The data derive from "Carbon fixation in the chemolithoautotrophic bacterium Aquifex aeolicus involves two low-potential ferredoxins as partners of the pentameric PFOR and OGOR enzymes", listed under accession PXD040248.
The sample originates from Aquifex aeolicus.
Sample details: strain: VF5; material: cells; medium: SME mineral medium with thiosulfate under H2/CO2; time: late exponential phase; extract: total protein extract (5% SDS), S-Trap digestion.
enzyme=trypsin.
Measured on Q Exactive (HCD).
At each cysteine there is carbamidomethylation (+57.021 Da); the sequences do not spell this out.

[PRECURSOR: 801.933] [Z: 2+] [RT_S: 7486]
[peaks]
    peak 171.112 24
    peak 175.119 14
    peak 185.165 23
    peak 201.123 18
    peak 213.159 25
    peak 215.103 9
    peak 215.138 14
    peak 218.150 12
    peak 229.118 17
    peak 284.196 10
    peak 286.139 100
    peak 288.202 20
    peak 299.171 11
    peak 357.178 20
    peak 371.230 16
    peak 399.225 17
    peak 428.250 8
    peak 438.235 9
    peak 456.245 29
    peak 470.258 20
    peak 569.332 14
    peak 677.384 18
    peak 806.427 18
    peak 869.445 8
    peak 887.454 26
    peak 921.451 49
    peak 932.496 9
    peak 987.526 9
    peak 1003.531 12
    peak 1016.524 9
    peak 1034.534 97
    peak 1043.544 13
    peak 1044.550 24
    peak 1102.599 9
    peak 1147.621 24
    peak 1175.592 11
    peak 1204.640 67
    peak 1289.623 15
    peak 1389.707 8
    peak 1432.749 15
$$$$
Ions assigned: 218.150 (y2+) | 677.384 (y7+) | 806.427 (y8+) | 921.451 (y9+) | 1034.534 (y10+) | 1147.621 (y11+) | 1204.640 (y12+) | 1432.749 (y14+) | 171.112 (b2+) | 286.139 (b3+) | 399.225 (b4+) | 456.245 (b5+) | 569.332 (b6+) | 201.123 (y2-NH3+) | 1016.524 (y10-H2O+) | 438.235 (b5-H2O+) | 371.230 (a4+) | 428.250 (a5+) | 215.103 (internal VD) | 229.118 (internal DL) | 284.196 (internal LGI)
Best match: AVDLGIIDEGTTSIAK
Reliability: 99%
Calculated mass: 1601.8512 Da | Matched intensity: 66% | Backbone bonds with an ion: 9 of 15 | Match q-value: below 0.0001 | Protein match: prephenate dehydrogenase (tyrA, O67636) | Position in protein: 71-86 | Order not fixed by the main ion series: A1-V2, G10-I14, A15-K16